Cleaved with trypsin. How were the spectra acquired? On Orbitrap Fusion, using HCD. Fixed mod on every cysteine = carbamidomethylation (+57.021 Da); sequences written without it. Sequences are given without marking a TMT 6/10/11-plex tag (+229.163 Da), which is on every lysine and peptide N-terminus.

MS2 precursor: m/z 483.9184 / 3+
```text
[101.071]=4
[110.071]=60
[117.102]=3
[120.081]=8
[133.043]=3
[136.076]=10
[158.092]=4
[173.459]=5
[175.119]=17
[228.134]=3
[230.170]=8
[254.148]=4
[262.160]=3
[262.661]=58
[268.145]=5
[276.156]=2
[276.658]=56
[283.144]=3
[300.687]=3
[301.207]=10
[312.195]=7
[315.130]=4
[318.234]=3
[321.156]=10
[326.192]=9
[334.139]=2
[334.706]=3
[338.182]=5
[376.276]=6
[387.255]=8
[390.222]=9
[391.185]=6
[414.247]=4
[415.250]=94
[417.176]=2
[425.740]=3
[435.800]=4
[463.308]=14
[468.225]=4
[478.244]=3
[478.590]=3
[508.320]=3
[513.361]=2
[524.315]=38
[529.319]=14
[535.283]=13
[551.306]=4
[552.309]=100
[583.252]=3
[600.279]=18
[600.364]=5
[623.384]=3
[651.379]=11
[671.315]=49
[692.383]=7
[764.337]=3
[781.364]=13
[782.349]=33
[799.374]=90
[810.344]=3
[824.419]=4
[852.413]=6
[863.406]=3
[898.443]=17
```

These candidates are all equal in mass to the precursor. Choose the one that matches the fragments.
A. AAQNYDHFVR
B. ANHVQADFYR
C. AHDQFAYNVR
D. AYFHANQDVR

(B)

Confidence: 0.99
Annotated peaks: 101.071 Imm-Q, 110.071 Imm-H, 120.081 Imm-F, 136.076 Imm-Y, 158.092 y1-NH3, 175.119 y1, 228.134 int VQ, 230.170 tag ion, 268.145 b3-NH3 2+, 276.658 b3 2+, 301.207 b1, 315.130 int QAD, 321.156 y2-NH3, 326.192 b4 2+, 334.139 int ADF, 338.182 y2, 387.255 a2, 390.222 b5 2+, 391.185 y6-H2O 2+, 415.250 b2, 425.740 b6 2+, 468.225 y3-NH3, 478.244 precursor-NH3 3+, 524.315 a3, 535.283 b3-NH3, 552.309 b3, 583.252 y4-NH3, 600.279 y4, 623.384 a4, 651.379 b4, 671.315 y5, 781.364 y6-H2O, 782.349 y6-NH3, 799.374 y6, 898.443 y7
Looks chimeric with: ALDYCHSK [z=3] - 376.276 y1, 463.308 y2, 529.319 b3, 600.364 y3, 692.383 b4, 852.413 b5